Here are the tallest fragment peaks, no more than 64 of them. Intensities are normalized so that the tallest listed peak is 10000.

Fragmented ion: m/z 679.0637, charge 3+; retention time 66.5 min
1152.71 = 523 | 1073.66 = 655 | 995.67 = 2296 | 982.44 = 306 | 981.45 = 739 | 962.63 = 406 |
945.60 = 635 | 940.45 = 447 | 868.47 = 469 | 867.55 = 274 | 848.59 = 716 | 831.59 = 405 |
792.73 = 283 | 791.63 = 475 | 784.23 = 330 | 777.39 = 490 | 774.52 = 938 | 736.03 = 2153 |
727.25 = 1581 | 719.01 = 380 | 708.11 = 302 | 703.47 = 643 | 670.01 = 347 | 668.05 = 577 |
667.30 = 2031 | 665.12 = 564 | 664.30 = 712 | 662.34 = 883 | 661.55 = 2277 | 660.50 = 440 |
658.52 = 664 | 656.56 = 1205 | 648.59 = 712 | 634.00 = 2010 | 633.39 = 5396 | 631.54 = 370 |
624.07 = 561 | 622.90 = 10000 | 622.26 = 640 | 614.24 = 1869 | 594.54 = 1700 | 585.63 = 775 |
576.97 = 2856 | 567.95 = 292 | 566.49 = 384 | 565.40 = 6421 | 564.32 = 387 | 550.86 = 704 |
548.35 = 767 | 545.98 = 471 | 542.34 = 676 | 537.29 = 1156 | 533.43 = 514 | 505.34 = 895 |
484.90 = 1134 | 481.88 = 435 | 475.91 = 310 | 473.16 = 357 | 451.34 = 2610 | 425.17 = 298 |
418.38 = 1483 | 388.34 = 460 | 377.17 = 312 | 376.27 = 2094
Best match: [TMTpro]-ISPTAGNQNGLLNK[TMTpro] [secure, 99%]
Modifications: a TMTpro tag on the N-terminus and a TMTpro tag on K14
Molecular formula: C76[13C]14H153N21[15N]4O27
Explained intensity: 51%
Bonds covered: 10 of 13
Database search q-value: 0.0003
Source protein: Autism susceptibility gene 2 protein (AUTS2, Q8WXX7)
Organism: Homo sapiens
Measured neutral mass: 2034.169 Da
Residues the ladder does not order: P3-T4, G6-N7
Annotated peaks: 418.38 b1, 451.34 y1, 481.88 y6^2, 505.34 b2, 537.29 b8^2, 545.98 y7^2, 548.35 y2-NH3, 565.40 y2, 566.49 y2 13C, 594.54 b9^2, 622.90 b10^2, 631.54 y9^2, 660.50 y3-H2O, 661.55 y3-NH3, 667.30 y10^2, 703.47 b4, 736.03 b12^2, 774.52 b5, 791.63 y4, 792.73 y4 13C, 848.59 y5, 962.63 y6, 1073.66 b8

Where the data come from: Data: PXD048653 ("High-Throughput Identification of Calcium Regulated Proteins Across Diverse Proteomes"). The specimen is from Homo sapiens. Recorded for this sample: strain: HEK293T; material: cell lysate, soluble fraction after heating; treatment: thermal gradient 42-62 °C (PISA); fraction: 2. Peptides were produced with trypsin as the protease. Note that the data were acquired on Orbitrap Eclipse with CID fragmentation. Fragment tolerance: 0.5 m/z.